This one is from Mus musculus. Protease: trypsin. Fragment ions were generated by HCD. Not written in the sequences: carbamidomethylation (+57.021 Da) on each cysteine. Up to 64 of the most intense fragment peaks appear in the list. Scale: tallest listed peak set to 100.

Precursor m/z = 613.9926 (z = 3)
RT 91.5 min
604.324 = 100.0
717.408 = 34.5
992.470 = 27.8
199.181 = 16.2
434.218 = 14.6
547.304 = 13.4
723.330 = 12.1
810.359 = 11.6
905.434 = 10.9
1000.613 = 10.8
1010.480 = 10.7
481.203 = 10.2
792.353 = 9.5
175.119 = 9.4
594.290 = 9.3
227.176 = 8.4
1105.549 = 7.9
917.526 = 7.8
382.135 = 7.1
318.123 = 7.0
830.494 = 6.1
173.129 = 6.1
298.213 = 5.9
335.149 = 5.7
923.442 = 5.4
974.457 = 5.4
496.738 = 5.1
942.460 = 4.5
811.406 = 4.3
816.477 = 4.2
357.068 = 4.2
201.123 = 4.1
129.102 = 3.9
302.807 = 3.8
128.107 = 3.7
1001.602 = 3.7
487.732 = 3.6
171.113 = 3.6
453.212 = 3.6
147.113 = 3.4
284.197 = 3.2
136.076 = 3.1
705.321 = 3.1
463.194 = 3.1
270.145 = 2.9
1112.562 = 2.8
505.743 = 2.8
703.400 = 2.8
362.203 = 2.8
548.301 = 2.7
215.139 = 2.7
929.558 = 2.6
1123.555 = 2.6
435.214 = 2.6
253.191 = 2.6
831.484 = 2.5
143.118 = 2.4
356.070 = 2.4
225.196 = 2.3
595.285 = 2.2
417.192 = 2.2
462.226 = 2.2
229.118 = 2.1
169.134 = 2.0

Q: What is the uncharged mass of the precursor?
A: Evaluating 3 × (m/z − 1.00728) gives 1838.956 Da.

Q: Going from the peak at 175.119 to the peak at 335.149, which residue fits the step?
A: The difference is 160.030, which corresponds to cysteine (C) with carbamidomethylation, residue mass 160.031.

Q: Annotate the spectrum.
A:
175.12	y1
335.15	y2
434.22	y3
547.30	y4
604.32	y5
717.41	y6
830.49	y7
917.53	y8
382.14	b3
481.20	b4
594.29	b5
723.33	b6
810.36	b7
923.44	b8
462.23	b8++
1010.48	b9
505.74	b9++
1123.56	b10
318.12	y2-NH3
417.19	y3-NH3
463.19	b4-H2O
705.32	b6-H2O
792.35	b7-H2O
905.43	b8-H2O
992.47	b9-H2O
496.74	b9-H2O++
1105.55	b10-H2O
453.21	a4
143.12	internal LG-CO
171.11	internal LG
173.13	internal SL-CO
201.12	internal SL
284.20	internal LLG

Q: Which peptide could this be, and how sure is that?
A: EDHVLESLSLLGLVCR [confident]
Likely co-fragmented peptide: LIALLEVLSQK, 2+, precursor 613.89. Ions: y1 147.11, b2 227.18, b3 298.21, y3 362.20, y6 703.40, y7 816.48